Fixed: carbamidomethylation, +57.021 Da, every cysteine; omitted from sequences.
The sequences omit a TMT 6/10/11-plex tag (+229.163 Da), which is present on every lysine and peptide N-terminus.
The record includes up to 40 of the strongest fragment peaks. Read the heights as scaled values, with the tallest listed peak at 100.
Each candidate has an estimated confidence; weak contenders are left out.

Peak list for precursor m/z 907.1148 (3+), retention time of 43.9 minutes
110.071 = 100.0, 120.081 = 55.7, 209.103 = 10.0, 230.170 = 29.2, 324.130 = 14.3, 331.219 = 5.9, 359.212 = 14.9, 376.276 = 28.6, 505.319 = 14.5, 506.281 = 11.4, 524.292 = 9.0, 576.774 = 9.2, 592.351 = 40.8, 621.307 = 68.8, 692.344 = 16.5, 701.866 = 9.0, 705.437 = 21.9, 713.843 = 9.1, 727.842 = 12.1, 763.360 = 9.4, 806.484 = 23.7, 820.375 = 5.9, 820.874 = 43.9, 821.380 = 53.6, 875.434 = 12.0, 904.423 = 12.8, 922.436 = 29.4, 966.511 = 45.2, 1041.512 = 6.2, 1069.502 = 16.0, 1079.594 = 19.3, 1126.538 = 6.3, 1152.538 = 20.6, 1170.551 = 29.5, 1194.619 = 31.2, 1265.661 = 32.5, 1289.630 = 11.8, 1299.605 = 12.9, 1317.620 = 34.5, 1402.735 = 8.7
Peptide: EFN(+0.98)AETFTFHADICTLSEK
Posterior probability: 0.99
Modified residues: deamidation on N3
Chemical formula: C116[13C]8H185N25[15N]2O39S
Matched intensity: 94%
Cleavages seen: 18 of 18
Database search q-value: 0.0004
Protein match: Albumin (ALB, P02768)
Protein positions: 525-543
Precursor neutral mass: 2718.323 Da
Identified fragments:
110.071 = 100.0 Imm-H, 120.081 = 55.7 Imm-F, 209.103 = 10.0 internal HA, 230.170 = 29.2 intact tag, 324.130 = 14.3 internal HAD, 331.219 = 5.9 a1, 359.212 = 14.9 b1, 376.276 = 28.6 y1, 505.319 = 14.5 y2, 506.281 = 11.4 b2, 524.292 = 9.0 unknown, 576.774 = 9.2 unknown, 592.351 = 40.8 y3, 621.307 = 68.8 b3, 692.344 = 16.5 b4, 701.866 = 9.0 y10(2+), 705.437 = 21.9 y4, 713.843 = 9.1 unknown, 727.842 = 12.1 b10(2+), 763.360 = 9.4 b11(2+), 806.484 = 23.7 y5, 820.375 = 5.9 unknown, 820.874 = 43.9 b12(2+), 821.380 = 53.6 b5, 875.434 = 12.0 unknown, 904.423 = 12.8 b6-H2O, 922.436 = 29.4 b6, 966.511 = 45.2 y6, 1041.512 = 6.2 y16-NH3(2+), 1069.502 = 16.0 b7, 1079.594 = 19.3 y7, 1126.538 = 6.3 unknown, 1152.538 = 20.6 b8-H2O, 1170.551 = 29.5 b8, 1194.619 = 31.2 y8, 1265.661 = 32.5 y9, 1289.630 = 11.8 a9, 1299.605 = 12.9 b9-H2O, 1317.620 = 34.5 b9, 1402.735 = 8.7 unknown

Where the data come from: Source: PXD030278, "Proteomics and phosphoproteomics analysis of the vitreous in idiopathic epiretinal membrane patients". Sample species: Homo sapiens. The sample: material: vitreous humor. Protease for the digest: trypsin. Recorded with HCD fragmentation (instrument: Orbitrap Exploris 480).